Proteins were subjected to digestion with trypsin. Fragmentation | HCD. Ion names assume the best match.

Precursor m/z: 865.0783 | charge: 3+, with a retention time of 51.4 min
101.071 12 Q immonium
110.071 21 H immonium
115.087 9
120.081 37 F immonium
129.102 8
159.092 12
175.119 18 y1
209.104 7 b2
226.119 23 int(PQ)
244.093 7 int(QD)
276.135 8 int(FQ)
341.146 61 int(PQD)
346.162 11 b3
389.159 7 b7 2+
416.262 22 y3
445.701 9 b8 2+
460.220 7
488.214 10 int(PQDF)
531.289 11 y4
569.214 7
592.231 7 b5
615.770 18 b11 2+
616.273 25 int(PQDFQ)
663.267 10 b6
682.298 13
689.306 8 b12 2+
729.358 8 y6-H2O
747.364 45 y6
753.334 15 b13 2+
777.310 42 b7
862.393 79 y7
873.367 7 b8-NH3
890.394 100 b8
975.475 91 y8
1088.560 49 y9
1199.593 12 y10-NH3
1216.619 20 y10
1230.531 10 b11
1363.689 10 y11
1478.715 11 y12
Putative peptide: AHHMDANLPQDFQILDSEDQLR
ID confidence: 0.99
Lower-ranked matches: none in contention
Mods: none
Calculated monoisotopic mass: 2592.2027 Da
Precursor error: +4.0 ppm
Measured neutral mass: 2592.213 Da
Residues whose order the peaks leave open: A1-H2, M4-D5, P9-Q10, S17-E18, Q20-L21